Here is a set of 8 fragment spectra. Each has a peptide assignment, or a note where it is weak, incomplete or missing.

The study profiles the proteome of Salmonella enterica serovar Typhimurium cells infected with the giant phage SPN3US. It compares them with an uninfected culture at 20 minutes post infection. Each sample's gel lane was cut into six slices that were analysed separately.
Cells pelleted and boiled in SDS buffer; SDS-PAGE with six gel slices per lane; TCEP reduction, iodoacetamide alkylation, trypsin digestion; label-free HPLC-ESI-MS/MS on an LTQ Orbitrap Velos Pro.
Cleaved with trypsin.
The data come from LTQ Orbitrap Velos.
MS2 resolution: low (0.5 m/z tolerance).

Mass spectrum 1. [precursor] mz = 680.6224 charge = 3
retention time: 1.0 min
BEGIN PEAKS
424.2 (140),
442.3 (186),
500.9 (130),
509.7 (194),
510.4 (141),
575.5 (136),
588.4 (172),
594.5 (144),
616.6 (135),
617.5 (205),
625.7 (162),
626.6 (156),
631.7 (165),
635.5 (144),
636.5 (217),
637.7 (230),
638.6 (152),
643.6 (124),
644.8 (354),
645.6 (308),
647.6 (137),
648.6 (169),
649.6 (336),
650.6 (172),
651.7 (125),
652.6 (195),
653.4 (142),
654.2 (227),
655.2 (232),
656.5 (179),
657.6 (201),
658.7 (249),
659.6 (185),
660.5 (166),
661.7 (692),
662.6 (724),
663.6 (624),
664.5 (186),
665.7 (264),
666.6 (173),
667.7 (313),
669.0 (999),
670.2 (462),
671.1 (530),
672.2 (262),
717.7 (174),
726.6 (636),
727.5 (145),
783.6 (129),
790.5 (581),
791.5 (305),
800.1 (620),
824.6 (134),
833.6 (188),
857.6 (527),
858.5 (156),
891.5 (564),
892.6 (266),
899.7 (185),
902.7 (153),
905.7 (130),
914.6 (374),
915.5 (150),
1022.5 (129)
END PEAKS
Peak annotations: 588.4 (y5), 790.5 (y7), 891.5 (y8), 1022.5 (y9), 644.8 (y11^2), 800.1 (y13^2), 857.6 (y14^2), 914.6 (y15^2), 442.3 (b4), 509.7 (b8^2), 575.5 (b9^2), 625.7 (b10^2), 833.6 (b14^2), 726.6 (y12^2 or b12^2), 791.5 (y7 M+1), 892.6 (y8 M+1)
Best match: [+26.0157]-EGNDFYHEMTDSNVIDK
Confidence in the match: favoured
Precursor neutral mass: 2038.845 Da

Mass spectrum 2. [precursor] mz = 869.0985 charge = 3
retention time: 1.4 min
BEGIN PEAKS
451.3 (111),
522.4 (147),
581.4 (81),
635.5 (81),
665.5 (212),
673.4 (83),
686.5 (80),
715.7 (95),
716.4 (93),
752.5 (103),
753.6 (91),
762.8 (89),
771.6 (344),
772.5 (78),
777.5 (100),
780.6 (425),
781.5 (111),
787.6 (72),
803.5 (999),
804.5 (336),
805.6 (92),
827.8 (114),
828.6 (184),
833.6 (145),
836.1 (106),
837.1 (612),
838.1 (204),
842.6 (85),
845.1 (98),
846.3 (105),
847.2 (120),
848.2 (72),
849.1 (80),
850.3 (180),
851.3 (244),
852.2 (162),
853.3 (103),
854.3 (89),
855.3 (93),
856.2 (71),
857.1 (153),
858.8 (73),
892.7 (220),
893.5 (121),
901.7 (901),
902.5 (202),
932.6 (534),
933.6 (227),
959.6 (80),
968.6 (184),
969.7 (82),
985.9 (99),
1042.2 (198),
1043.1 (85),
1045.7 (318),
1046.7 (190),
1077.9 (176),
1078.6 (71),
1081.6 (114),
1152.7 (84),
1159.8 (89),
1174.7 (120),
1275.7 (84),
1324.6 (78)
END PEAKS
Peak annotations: 451.3 (y3), 522.4 (y4), 635.5 (y5), 803.5 (y7), 932.6 (y8), 1045.7 (y9), 1174.7 (y10), 1275.7 (y11), 833.6 (y14^2), 777.5 (b7), 716.4 (b12^2), 780.6 (b13^2), 837.1 (b14^2), 901.7 (b15^2), 1159.8 (b20^2), 828.6 (b14-18^2), 804.5 (y7 M+1), 933.6 (y8 M+1), 1046.7 (y9 M+1)
Best match: HQIPTAEYQN[+0.9840]FTEIEPALAYLR
Confidence in the match: uncertain
Other possibilities: HQIPTAEYQ[+0.9840]NFTEIEPALAYLR [outside chance]
These differ only in where the modification sits.
Precursor neutral mass: 2604.274 Da

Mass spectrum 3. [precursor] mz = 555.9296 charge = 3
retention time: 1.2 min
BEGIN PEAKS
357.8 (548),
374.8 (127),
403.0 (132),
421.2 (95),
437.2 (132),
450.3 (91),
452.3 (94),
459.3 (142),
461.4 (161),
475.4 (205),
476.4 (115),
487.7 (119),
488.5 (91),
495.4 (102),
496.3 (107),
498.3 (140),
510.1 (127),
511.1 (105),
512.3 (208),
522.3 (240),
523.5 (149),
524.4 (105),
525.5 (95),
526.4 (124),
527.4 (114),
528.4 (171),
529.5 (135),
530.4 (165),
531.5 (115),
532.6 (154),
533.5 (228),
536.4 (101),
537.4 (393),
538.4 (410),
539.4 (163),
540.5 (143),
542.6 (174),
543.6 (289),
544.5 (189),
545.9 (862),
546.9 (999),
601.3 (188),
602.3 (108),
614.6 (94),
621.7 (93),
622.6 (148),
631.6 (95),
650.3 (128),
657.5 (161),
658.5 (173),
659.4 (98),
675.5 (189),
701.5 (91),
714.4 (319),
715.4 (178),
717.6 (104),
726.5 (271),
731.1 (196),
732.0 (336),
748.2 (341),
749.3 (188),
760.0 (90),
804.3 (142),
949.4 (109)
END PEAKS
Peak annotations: 601.3 (y5), 748.2 (y6), 495.4 (y8^2), 631.6 (y11^2), 675.5 (y12^2), 732.0 (y13^2), 403.0 (b4), 546.9 (b6), 804.3 (b8), 459.3 (b9^2), 760.0 (b14^2), 749.3 (y6 M+1)
Best match: DSLSGSEQIFYSGFK isolated at M+1
Confidence in the match: secure
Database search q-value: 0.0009; Precursor neutral mass: 1664.767 Da (M+1 peak)

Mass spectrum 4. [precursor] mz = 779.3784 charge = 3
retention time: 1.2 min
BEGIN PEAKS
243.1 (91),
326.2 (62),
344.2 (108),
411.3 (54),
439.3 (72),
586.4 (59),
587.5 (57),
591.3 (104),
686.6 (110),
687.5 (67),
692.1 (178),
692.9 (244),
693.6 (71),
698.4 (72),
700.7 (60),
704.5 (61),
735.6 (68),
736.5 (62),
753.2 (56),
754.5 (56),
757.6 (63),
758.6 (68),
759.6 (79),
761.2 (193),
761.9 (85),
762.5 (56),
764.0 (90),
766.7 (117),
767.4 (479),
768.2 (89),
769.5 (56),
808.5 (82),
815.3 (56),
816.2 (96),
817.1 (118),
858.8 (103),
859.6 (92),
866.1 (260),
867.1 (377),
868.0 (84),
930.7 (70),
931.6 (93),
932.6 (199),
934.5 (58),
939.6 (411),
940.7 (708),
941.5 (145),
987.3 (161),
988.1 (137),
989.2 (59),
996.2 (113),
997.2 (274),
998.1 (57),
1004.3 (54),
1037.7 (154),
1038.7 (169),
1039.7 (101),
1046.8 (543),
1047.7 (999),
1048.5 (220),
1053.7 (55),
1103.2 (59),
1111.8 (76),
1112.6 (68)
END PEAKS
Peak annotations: 591.3 (y5), 704.5 (y6), 1037.7 (y9), 759.6 (y13^2), 867.1 (y15^2), 940.7 (y16^2), 997.2 (y17^2), 243.1 (b2), 344.2 (b3), 934.5 (b8), 735.6 (b13^2), 817.1 (b14^2), 931.6 (y16-18^2), 1038.7 (y18-18^2), 326.2 (b3-18), 439.3 (b4-18), 586.4 (b5-18), 692.9 (y12-18^2 or y18-18^3), 1047.7 (y18^2 or b9)
Best match: IETLFTNDLDHGP[+15.9949]YISETVR
Confidence in the match: uncertain
Other possibilities: IETLFTNDLDH[+15.9949]GPYISETVR [outside chance]
These differ only in where the modification sits.
Precursor neutral mass: 2335.113 Da

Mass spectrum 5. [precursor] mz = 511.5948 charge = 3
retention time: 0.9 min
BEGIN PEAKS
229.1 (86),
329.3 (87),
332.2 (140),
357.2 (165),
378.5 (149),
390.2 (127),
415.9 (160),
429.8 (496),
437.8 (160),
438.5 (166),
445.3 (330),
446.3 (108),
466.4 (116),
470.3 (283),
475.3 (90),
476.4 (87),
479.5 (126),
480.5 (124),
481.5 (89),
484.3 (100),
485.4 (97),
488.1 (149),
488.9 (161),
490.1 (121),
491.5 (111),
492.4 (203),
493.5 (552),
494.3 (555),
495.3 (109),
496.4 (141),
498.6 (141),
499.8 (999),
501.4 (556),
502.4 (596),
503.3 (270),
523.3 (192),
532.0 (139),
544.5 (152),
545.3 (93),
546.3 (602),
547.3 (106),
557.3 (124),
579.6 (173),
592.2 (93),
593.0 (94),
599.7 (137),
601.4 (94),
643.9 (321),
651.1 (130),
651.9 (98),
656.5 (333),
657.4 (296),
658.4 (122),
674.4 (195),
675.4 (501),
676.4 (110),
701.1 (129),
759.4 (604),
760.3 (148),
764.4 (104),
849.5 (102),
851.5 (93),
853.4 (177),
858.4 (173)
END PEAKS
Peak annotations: 332.2 (y3), 445.3 (y4), 546.3 (y5), 675.4 (y6), 488.9 (y9^2), 229.1 (b2), 357.2 (b3), 470.3 (b4), 557.3 (b5), 759.4 (b7), 858.4 (b8), 429.8 (b8^2), 494.3 (b9^2), 601.4 (b11^2), 446.3 (y4 M+1), 547.3 (y5 M+1), 676.4 (y6 M+1), 760.3 (b7 M+1)
Best match: IDQLSSDVQ[+0.9840]TLNAK
Confidence in the match: probable
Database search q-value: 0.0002; Precursor neutral mass: 1531.763 Da

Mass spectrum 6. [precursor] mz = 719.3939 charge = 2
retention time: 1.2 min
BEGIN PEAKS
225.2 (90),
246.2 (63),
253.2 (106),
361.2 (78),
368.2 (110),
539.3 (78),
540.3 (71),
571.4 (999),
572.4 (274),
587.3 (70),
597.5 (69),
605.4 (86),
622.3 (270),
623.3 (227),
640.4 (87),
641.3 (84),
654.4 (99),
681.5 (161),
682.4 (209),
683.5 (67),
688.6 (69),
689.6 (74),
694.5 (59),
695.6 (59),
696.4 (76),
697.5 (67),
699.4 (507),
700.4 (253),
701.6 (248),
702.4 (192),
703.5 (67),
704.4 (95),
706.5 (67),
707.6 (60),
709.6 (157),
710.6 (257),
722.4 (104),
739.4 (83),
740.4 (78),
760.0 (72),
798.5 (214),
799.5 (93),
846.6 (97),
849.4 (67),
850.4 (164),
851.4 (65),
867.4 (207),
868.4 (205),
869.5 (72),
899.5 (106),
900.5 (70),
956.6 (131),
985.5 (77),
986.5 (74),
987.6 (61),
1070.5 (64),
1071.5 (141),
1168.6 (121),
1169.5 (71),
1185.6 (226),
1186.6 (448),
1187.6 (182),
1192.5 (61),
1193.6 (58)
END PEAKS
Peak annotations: 246.2 (y2), 361.2 (y3), 571.4 (y5), 699.4 (y6), 798.5 (y7), 899.5 (y8), 956.6 (y9), 1070.5 (y10), 1185.6 (y11), 253.2 (b2), 368.2 (b3), 539.3 (b5), 640.4 (b6), 739.4 (b7), 867.4 (b8), 1192.5 (b11), 682.4 (y6-17), 1168.6 (y11-17), 622.3 (b6-18), 722.4 (b7-17), 849.4 (b8-18), 850.4 (b8-17), 225.2 (a2), 710.6 (p-18^2), 572.4 (y5 M+1), 683.5 (y6-17 M+1), 700.4 (y6 M+1), 799.5 (y7 M+1), 851.4 (b8-17 M+1), 900.5 (y8 M+1), 1169.5 (y11-17 M+1), 1193.6 (b11 M+1)
Best match: [+26.0157]-ILDNGTVQPLDVK
Confidence in the match: probable
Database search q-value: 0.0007; Precursor neutral mass: 1436.773 Da

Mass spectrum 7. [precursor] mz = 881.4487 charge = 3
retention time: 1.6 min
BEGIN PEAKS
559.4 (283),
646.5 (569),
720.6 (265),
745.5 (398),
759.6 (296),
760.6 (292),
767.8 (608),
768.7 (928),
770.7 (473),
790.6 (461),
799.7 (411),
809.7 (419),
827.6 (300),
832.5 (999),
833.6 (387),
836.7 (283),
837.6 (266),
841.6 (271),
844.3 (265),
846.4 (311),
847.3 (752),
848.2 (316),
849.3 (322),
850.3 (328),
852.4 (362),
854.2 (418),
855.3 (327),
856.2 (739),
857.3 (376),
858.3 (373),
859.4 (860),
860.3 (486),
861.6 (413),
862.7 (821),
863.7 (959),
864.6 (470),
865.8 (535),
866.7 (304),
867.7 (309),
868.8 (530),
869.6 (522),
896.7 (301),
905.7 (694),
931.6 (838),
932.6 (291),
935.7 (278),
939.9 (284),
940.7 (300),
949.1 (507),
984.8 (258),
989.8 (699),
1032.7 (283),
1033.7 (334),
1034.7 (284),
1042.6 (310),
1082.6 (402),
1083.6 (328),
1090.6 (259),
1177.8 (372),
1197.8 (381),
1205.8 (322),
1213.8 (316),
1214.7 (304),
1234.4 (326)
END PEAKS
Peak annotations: 559.4 (y5), 646.5 (y6), 745.5 (y7), 832.5 (y8), 931.6 (y9), 827.6 (y16^2), 935.7 (y18^2), 984.8 (y19^2), 720.6 (b13^2), 799.7 (b15^2), 856.2 (b16^2), 905.7 (b17^2), 949.1 (b18^2), 1177.8 (b23^2), 1234.4 (b24^2), 841.6 (b8-18), 1090.6 (b21-18^2), 833.6 (y8 M+1), 932.6 (y9 M+1)
Best match: IAQFNVVSEAHNEGTIVSVSDGVIR isolated at M+1
Confidence in the match: uncertain
Other possibilities: IAQ[+0.9840]FNVVSEAHNEGTIVSVSDGVIR [outside chance]; IAQFN[+0.9840]VVSEAHNEGTIVSVSDGVIR [outside chance]
Precursor neutral mass: 2641.324 Da (M+1 peak)

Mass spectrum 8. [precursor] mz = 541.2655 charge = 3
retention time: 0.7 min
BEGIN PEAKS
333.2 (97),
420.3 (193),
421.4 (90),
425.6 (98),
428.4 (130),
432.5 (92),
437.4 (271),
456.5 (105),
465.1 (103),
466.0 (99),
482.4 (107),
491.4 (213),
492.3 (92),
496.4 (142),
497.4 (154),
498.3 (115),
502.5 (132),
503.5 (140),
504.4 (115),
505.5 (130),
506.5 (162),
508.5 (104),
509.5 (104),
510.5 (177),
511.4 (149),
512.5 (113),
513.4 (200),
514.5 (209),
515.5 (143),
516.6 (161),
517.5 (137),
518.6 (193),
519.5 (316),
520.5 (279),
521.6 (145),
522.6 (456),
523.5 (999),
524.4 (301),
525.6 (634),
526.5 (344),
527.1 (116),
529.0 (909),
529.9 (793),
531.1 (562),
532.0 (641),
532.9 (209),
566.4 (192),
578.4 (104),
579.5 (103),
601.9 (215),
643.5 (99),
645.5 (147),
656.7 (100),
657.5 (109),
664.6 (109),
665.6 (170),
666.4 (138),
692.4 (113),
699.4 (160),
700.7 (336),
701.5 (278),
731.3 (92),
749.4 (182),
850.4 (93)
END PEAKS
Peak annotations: 333.2 (y3), 420.3 (y4), 491.4 (y5), 578.4 (y6), 692.4 (y7), 749.4 (y8), 850.4 (y9), 482.4 (y10^2), 437.4 (b8^2), 566.4 (b11^2), 601.9 (b12^2), 645.5 (b13^2), 492.3 (y5 M+1)
Best match: KM[+31.9898]PGVNLTGNSASGTR
Confidence in the match: favoured
Precursor neutral mass: 1620.775 Da